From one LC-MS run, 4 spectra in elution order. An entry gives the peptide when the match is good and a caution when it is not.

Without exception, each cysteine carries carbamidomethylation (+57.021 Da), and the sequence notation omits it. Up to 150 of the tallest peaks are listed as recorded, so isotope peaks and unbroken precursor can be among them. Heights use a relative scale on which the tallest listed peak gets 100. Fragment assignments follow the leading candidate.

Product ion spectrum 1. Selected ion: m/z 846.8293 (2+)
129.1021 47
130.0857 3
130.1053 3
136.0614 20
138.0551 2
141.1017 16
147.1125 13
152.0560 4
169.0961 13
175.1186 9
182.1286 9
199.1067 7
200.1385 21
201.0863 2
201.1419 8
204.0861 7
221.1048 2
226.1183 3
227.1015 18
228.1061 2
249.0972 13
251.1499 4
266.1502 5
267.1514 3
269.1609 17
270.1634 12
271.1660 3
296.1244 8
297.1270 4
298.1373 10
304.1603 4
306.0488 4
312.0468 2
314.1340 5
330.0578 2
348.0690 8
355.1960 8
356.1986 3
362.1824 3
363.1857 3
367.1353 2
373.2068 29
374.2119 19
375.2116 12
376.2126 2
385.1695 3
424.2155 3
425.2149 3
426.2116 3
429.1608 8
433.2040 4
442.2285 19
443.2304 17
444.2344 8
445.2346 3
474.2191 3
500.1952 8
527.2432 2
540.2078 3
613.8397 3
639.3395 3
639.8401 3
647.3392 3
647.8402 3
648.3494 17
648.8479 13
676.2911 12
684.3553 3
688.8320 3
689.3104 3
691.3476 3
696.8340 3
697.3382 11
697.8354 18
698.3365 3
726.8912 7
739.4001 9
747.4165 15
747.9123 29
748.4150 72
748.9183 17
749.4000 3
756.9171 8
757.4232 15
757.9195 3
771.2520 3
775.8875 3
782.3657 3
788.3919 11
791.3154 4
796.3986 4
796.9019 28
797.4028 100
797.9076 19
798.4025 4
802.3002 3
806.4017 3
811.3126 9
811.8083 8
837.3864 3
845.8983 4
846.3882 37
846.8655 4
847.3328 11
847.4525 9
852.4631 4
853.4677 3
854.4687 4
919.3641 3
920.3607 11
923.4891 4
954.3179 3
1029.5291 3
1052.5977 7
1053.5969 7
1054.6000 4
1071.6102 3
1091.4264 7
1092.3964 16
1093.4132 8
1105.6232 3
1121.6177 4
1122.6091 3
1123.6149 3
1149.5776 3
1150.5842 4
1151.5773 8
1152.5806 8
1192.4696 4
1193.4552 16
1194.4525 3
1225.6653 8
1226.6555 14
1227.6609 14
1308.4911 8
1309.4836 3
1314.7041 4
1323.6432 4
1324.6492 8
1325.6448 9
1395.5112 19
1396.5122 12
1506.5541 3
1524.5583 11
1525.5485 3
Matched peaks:
| m/z | ion |
|---|---|
| 175.1186 | y_1 +R |
| 304.1603 | y_2 +E |
| 433.2040 | y_3 +Q(deam) |
| 676.2911 | y_5 +QD |
| 791.3154 | y_6 +D |
| 920.3607 | y_7 +E |
| 1092.3964 | y_9 +GD |
| 1193.4552 | y_10 +T |
| 1308.4911 | y_11 +D |
| 1395.5112 | y_12 +S |
| 1524.5583 | y_13 +E |
| 811.3126 | y_14++ +P |
| 169.0961 | b_2 +AP |
| 298.1373 | b_3 +E |
| 385.1695 | b_4 +S |
| 500.1952 | b_5 +D |
| 1506.5541 | y_13-H2O |
| 802.3002 | y_14-H2O++ |
| 141.1017 | a_2 |
| 811.8083 | y_14++ isotope |
| 1194.4525 | y_10 isotope |
| 1309.4836 | y_11 isotope |
| 1396.5122 | y_12 isotope |
Best match: APESDTGDEDQDQ(deam)ER
Estimated probability: 95%
Alternatives: none
Elemental formula: C64H97N19O35; Calculated mass: 1691.6394 Da; Precursor mass error: +2.7 ppm; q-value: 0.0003; Stretches of unproven order: G7-D8, Q11-D12

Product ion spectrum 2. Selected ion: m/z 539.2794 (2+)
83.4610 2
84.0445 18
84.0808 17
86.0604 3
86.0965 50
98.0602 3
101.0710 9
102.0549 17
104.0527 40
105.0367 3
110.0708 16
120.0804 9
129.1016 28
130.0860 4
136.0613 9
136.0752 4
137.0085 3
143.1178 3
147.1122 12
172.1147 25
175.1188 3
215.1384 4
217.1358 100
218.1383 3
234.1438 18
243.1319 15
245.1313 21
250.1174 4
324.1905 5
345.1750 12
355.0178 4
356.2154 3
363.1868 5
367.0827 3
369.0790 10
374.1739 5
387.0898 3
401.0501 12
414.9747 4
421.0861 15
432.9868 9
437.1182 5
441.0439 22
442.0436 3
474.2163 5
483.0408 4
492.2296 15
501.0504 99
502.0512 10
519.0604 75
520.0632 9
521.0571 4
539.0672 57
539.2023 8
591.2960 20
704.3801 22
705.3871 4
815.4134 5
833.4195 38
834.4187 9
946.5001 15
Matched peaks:
| m/z | ion |
|---|---|
| 147.1122 | y_1 +K |
| 234.1438 | y_2 +S |
| 363.1868 | y_3 +E |
| 492.2296 | y_4 +E |
| 591.2960 | y_5 +V |
| 704.3801 | y_6 +L |
| 833.4195 | y_7 +Q(deam) |
| 946.5001 | y_8 +L |
| 245.1313 | b_2 +ML |
| 374.1739 | b_3 +Q(deam) |
| 129.1016 | y_1-H2O |
| 130.0860 | y_1-NH3 |
| 345.1750 | y_3-H2O |
| 474.2163 | y_4-H2O |
| 815.4134 | y_7-H2O |
| 217.1358 | a_2 |
| 215.1384 | int LQ(deam)-CO |
| 243.1319 | int LQ(deam) |
| 356.2154 | int LQ(deam)L |
| 84.0445 | imm E-H2O |
| 84.0808 | imm K-NH3 |
| 86.0965 | imm L/I |
| 102.0549 | imm E |
| 104.0527 | imm M |
| 218.1383 | a_2 isotope |
| 705.3871 | y_6 isotope |
| 834.4187 | y_7 isotope |
Best match: MLQ(deam)LVEESK
Estimated probability: 99%
Alternatives: none
Elemental formula: C46H80N10O17S; Calculated mass: 1076.5424 Da; Precursor mass error: +1.7 ppm; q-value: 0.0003; Stretches of unproven order: none

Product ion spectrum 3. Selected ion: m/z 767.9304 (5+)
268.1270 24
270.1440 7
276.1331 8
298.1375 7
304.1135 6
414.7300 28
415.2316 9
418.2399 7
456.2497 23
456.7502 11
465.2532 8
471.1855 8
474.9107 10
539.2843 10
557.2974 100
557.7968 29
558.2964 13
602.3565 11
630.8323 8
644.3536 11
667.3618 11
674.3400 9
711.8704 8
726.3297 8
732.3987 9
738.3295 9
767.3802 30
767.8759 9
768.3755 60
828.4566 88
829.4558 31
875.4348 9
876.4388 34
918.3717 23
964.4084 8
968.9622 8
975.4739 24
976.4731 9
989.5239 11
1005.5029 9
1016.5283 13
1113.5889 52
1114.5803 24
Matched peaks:
| m/z | ion |
|---|---|
| 418.2399 | y_3 +KDR |
| 602.3565 | y_5 +AI |
| 828.4566 | y_7 +PE |
| 414.7300 | y_7++ |
| 465.2532 | y_8++ +T |
| 1016.5283 | y_9 +S |
| 1113.5889 | y_10 +P |
| 557.2974 | y_10++ |
| 630.8323 | y_11++ +F |
| 674.3400 | y_12++ +S |
| 276.1331 | b_3 +GFA |
| 456.2497 | y_8-H2O++ |
| 298.1375 | int PEA |
| 304.1135 | int DTS |
| 415.2316 | y_7++ isotope |
| 456.7502 | y_8-H2O++ isotope |
| 557.7968 | y_10++ isotope |
| 558.2964 | y_10++ 2nd isotope |
| 829.4558 | y_7 isotope |
Best match: GFADSLEQTNHEKDSES(ph)SNDDTSFPSTPEAIKDR isolated at M+1
Estimated probability: 15%
Alternatives: GFADSLEQTNHEKDSESS(ph)NDDTSFPSTPEAIKDR isolated at M+1 (confidence 15%); GFADSLEQTNHEKDS(ph)ESSNDDTSFPSTPEAIKDR isolated at M+1 (confidence 15%); GFADS(ph)LEQTNHEKDSESSNDDTSFPSTPEAIKDR isolated at M+1 (confidence 15%); another sequence or form (confidence 40%)
The doubt is over which residue is modified.

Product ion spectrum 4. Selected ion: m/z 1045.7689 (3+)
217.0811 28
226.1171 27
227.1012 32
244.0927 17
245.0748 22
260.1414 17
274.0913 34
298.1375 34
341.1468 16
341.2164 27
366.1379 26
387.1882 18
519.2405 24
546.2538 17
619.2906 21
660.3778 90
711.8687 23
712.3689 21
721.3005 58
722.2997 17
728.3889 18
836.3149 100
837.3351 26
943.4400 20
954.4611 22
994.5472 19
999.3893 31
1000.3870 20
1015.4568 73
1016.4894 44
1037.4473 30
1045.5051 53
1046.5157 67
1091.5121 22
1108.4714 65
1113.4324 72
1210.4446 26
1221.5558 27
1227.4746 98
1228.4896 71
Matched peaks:
| m/z | ion |
|---|---|
| 519.2405 | y_4 |
| 721.3005 | y_6 +SD |
| 836.3149 | y_7 +D |
| 999.3893 | y_8 +Y |
| 1113.4324 | y_9 +N |
| 1227.4746 | y_10 +N |
| 260.1414 | b_2 +MK |
| 619.2906 | b_5 +VEM |
| 1037.4473 | b_9 |
| 1108.4714 | b_10 +A |
| 1221.5558 | b_11 +L |
| 387.1882 | y_3-NH3 |
| 1210.4446 | y_10-NH3 |
| 217.0811 | int SE |
| 244.0927 | int DQ |
| 722.2997 | y_6 isotope |
| 1000.3870 | y_8 isotope |
Best match: MKVEMMSEAALNGN(deam)GDDLNNYDSDDQEK isolated at M+1
Estimated probability: 45%
Alternatives: MKVEMMSEAALN(deam)GNGDDLNNYDSDDQEK isolated at M+1 (confidence 30%); MKVEMMSEAALNGNGDDLNNYDSDDQEK isolated at M+2 (confidence 15%)
A deamidated peptide is hard to tell from a heavier isotope of the unmodified one.

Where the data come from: Species in the dataset: Macaca mulatta and Rattus norvegicus. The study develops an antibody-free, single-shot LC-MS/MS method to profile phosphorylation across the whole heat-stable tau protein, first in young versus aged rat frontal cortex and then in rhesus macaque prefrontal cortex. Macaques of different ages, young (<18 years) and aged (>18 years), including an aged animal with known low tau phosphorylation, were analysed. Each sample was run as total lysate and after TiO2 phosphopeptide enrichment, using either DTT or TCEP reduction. Experimental condition: material: dorsolateral prefrontal cortex; time: 19.5 years of age; age group: aged, low tau phosphorylation; extract: heat-stable fraction, TiO2 phosphopeptide enrichment. Digested with trypsin. The peptides were measured on Q Exactive.